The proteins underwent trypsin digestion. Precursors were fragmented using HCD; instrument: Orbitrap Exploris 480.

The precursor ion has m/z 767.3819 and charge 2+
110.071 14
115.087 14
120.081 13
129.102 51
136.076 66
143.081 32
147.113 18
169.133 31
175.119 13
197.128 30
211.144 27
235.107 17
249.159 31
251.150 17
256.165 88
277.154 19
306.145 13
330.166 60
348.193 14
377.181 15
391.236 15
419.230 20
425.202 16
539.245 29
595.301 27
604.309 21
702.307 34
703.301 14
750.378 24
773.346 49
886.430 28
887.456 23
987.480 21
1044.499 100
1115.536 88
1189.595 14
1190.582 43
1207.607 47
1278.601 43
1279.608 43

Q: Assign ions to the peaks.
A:
147.113 y1
425.202 y3
539.245 y4
702.307 y5
773.346 y6
886.430 y7
987.480 y8
1044.499 y9
1115.536 y10
1278.601 y11
143.081 b2
256.165 b3
419.230 b4
129.102 y1-H2O
115.087 a2
391.236 a4
235.107 int. YA
249.159 int. LY-CO
277.154 int. LY
348.193 int. ALY
136.076 immonium Y
1279.608 y11 M+1

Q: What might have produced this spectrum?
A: {"AALYAGTLAYNYDK": "99%"}

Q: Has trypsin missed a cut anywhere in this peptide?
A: None were missed.

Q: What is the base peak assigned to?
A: m/z 1044.499 corresponds to y9, i.e. the last 9 residues (GTLAYNYDK), charge 1+.

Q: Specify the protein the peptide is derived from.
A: RagB/SusD family nutrient uptake outer membrane protein (DWZ32_19880, A0AB37M7N8, Bacteroides intestinalis), residues 212 to 225 (not unique: other genes encoding it, 3).